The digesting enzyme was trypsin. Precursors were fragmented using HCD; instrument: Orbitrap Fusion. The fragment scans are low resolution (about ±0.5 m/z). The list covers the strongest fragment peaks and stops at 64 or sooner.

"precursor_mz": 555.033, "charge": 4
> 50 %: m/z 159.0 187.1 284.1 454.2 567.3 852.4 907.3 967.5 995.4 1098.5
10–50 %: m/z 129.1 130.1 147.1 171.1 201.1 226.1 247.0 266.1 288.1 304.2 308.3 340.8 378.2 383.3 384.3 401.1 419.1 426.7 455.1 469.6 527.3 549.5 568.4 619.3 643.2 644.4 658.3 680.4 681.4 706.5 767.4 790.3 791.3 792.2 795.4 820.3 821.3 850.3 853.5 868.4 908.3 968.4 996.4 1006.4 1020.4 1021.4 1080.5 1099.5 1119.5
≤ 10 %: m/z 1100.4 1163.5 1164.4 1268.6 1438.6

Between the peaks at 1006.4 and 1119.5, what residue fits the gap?
The residue matching the gap of 113.1 is leucine or isoleucine (L/I), residue mass 113.1.

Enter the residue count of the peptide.
Residue count: 21.

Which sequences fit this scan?
VSGMSMKDIGIMDGDLLAVHK
Match confidence: 0.99
Not ruled out: none close

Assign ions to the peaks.
y1-18 (129.1); y1 (147.1); a2 (159.0); b2 (187.1); b3-18 (226.1); y2-18 (266.1); y2 (284.1); y6^2 (340.8); y3 (383.3); y3 13C (384.3); b8^2 (419.1); y8^2 (426.7); y4 (454.2); y4 13C (455.1); y10^2 (549.5); y5 (567.3); y5 13C (568.4); y6 (680.4); y6 13C (681.4); y7 (795.4); y8 (852.4); y8 13C (853.5); y9 (967.5); y9 13C (968.4); b10 (1006.4); y10-18 (1080.5); y10 (1098.5); y10 13C (1099.5); b11 (1119.5); y12 (1268.6)

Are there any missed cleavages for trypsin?
Yes: after K7 (1 in all).